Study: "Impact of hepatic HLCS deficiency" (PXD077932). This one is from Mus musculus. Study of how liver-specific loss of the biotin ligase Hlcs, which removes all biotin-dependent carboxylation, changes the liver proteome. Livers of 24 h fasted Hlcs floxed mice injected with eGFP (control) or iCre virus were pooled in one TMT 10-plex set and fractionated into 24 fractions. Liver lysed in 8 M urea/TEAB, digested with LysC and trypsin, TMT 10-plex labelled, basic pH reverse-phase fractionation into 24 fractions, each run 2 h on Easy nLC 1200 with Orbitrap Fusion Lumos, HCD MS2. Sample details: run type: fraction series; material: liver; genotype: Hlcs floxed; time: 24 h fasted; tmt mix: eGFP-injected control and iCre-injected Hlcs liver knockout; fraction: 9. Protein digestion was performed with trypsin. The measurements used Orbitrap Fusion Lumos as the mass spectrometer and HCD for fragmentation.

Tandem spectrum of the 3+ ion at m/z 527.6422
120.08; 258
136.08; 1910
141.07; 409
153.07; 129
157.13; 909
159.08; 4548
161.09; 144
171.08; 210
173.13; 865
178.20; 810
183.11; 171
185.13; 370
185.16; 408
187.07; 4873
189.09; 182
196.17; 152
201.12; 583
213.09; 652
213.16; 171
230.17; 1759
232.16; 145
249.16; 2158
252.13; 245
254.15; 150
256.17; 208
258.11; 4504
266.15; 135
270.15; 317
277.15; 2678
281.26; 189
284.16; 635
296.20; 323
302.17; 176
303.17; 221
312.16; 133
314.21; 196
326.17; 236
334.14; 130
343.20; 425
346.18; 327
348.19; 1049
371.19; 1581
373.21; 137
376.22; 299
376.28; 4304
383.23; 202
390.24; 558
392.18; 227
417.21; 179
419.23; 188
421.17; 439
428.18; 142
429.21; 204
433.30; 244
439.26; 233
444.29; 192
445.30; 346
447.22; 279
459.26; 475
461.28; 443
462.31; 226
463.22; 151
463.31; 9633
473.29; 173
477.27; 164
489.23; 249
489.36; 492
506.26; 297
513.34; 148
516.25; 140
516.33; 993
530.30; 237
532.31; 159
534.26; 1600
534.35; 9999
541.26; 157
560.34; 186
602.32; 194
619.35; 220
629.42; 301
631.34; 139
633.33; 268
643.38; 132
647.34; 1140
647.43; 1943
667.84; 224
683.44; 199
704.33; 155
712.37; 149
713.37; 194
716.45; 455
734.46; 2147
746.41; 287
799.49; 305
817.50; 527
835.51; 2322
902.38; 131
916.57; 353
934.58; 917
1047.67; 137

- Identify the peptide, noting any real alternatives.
  - DAAIYLVTSLASK(tmt) | 0.99

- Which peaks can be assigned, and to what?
  136.08 → imm Y
157.13 → int(AI-CO)
159.08 → a2
161.09 → int(TS-CO)
171.08 → int(TS-H2O)
173.13 → int(VT-CO)
183.11 → int(VT-H2O)
185.13 → int(AI)
185.16 → int(LV-CO)
187.07 → b2
189.09 → int(TS)
201.12 → int(VT)
213.16 → int(LV)
230.17 → whole tag
232.16 → y2 2+
249.16 → int(IY-CO)
256.17 → int(AAI)
258.11 → b3
277.15 → int(IY)
284.16 → int(TSL-H2O)
296.20 → int(LVT-H2O)
302.17 → int(TSL)
314.21 → int(LVT)
343.20 → a4
348.19 → int(AIY)
371.19 → b4
373.21 → int(TSLA)
376.22 → int(YLV)
376.28 → y1
390.24 → int(IYL)
419.23 → int(AAIY)
445.30 → y2-H2O
461.28 → int(AIYL)
463.31 → y2
477.27 → int(YLVT)
506.26 → a5
516.25 → b5-H2O
516.33 → y3-H2O
534.26 → b5
534.35 → y3
619.35 → a6
629.42 → y4-H2O
647.34 → b6
647.43 → y4
716.45 → y5-H2O
734.46 → y5
746.41 → b7
817.50 → y6-H2O
835.51 → y6
916.57 → y7-H2O
934.58 → y7
1047.67 → y8

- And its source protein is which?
  Exportin-2 (Cse1l, Q9ERK4), residues 428 to 440.

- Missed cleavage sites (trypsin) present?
  There are none.

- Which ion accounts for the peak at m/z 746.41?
  m/z 746.41 is due to b7, that is, the first 7 residues (DAAIYLV), charge 1+.

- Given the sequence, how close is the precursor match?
  Calculated m/z: 527.6414; error: +1.5 ppm.